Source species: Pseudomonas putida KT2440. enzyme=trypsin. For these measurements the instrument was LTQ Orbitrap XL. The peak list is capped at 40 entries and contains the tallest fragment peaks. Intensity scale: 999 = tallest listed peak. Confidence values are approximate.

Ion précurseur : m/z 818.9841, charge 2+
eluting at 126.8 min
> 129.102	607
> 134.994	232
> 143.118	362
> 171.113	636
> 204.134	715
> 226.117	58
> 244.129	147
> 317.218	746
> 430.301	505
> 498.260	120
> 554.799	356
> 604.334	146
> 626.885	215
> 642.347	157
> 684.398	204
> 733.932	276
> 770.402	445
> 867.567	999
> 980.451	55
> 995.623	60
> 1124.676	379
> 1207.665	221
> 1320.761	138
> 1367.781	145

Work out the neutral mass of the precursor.
1635.954 Da, from (m/z − 1.00728) × 2.

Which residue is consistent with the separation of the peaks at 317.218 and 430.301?
The step is 113.083; leucine or isoleucine (L/I) has residue mass 113.084 and matches it.

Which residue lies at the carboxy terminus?
Lysine, written K.

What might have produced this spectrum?
AVVDKEQPQLVILGK, almost certain

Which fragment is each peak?
867.57,y8
317.22,y3
204.13,y2
171.11,b2
129.10,y1-H2O
430.30,y4
770.40,b7
1124.68,y10
143.12,a2
554.80,b10++
733.93,y13++
1207.67,b11
626.89,y11++
684.40,y12++
642.35,b6
244.13,internal-DK
604.33,b11++
1367.78,y12
1320.76,b12
498.26,b9++
995.62,y9
226.12,internal-QP

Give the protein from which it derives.
Electron transfer flavoprotein subunit beta (etfB, Q88F96), residues 103 to 117.

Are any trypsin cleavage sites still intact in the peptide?
1, after K5.

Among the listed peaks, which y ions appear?
y2, y3, y4, y8, y9, y10, y11, y12 and y13.